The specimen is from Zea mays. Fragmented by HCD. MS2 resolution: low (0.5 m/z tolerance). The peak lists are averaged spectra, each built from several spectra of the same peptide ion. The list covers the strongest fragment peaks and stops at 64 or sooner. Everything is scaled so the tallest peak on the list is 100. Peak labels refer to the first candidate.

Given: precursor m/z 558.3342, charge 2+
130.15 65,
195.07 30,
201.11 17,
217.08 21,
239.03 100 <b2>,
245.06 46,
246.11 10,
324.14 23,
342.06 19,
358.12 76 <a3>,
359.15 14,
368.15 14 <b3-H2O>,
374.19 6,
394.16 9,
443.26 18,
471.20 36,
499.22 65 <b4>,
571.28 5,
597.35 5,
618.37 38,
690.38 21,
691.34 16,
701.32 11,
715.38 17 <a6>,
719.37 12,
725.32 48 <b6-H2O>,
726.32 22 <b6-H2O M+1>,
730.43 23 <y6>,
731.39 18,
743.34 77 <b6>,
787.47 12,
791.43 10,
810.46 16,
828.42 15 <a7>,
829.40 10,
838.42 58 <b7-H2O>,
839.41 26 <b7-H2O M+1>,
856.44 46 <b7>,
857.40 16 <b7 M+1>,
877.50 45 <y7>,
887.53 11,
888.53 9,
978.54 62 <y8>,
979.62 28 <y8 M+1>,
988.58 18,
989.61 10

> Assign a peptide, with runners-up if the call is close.
HTFLPFLIK, very strong

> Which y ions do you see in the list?
y6, y7 and y8.